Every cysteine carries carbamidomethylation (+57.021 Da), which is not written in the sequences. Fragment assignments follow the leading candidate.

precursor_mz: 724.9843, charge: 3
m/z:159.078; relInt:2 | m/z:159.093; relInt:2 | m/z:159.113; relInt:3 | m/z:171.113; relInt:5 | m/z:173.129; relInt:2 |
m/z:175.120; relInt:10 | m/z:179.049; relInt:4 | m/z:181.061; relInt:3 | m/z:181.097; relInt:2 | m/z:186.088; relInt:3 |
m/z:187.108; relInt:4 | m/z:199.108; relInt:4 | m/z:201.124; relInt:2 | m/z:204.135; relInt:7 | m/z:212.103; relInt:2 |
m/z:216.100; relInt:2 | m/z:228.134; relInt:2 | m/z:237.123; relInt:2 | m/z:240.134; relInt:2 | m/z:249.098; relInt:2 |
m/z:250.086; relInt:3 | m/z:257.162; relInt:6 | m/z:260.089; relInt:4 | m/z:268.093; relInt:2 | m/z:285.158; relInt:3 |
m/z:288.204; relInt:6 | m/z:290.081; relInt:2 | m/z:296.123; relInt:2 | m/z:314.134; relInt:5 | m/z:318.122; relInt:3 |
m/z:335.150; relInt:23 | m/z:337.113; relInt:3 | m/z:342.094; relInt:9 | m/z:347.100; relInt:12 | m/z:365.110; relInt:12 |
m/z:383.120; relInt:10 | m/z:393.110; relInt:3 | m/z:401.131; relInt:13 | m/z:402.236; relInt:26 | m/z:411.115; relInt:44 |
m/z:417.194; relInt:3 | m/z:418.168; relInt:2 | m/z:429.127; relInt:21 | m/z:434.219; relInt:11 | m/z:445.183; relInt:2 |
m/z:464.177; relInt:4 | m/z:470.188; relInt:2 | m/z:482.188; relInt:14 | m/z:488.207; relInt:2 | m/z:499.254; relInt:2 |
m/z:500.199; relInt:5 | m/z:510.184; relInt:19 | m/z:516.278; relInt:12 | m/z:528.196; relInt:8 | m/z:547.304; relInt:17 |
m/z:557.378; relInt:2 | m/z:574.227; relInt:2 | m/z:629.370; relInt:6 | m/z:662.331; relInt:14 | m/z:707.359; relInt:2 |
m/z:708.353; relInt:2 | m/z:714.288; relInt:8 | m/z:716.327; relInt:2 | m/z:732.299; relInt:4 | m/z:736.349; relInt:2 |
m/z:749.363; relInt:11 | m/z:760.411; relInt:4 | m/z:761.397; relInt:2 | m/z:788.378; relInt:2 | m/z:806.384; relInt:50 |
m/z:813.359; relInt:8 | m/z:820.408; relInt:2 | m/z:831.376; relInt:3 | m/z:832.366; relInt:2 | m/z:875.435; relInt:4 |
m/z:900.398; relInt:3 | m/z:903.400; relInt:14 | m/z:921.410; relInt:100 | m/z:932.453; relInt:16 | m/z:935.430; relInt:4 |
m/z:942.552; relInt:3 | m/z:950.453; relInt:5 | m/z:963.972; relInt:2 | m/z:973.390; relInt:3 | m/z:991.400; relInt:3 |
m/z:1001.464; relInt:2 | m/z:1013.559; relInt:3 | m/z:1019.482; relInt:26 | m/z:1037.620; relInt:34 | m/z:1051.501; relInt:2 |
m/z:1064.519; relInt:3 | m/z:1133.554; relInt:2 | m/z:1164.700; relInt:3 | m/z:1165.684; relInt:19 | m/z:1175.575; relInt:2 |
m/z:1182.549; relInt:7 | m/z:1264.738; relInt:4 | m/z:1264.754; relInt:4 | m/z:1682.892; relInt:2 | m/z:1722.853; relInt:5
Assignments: none
Interpretation: unknown
Neutral mass: 2171.931 Da

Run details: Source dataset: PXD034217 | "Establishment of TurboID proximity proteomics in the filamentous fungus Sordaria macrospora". Species: Sordaria macrospora. Sample conditions: material: mycelium; medium: Sordaria Westergaard's medium with 50 nM biotin and 40 mg/L arginine; time: 4 days growth; treatment: biotin boost 10 µM, 30 min; extract: biotin affinity purification (Strep-Tactin). The protease used was trypsin. The data come from Q Exactive HF. Peaks come from MaxQuant's processed lists, in which most multiply charged fragments are given as 1+.